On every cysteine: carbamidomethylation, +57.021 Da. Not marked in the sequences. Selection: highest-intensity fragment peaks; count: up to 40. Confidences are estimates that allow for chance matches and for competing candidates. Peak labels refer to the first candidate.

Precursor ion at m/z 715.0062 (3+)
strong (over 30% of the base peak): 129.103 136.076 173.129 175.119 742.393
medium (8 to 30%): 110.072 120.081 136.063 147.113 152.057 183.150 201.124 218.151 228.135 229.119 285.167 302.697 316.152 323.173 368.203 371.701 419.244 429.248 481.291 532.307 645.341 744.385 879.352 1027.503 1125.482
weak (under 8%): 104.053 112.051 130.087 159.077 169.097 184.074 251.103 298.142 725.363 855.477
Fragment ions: nothing assigned
Best match: not identified
Measured neutral mass: 2141.997 Da

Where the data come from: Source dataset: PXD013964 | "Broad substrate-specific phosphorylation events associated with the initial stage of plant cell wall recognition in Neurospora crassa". Material from Neurospora crassa was analysed. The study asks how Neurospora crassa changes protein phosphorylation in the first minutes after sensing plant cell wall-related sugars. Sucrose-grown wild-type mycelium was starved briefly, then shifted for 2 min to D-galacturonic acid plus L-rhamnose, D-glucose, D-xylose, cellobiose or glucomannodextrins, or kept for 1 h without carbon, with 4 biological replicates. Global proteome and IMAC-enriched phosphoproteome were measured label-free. Sample details: strain: FGSC 2489; genotype: wild type; medium: Vogel's salts, pre-grown on 2% sucrose; treatment: glucomannodextrins; dose: 2 mM; time: 2 minute; extract: IMAC phosphopeptide enrichment. Mass spectrometer used: Q Exactive.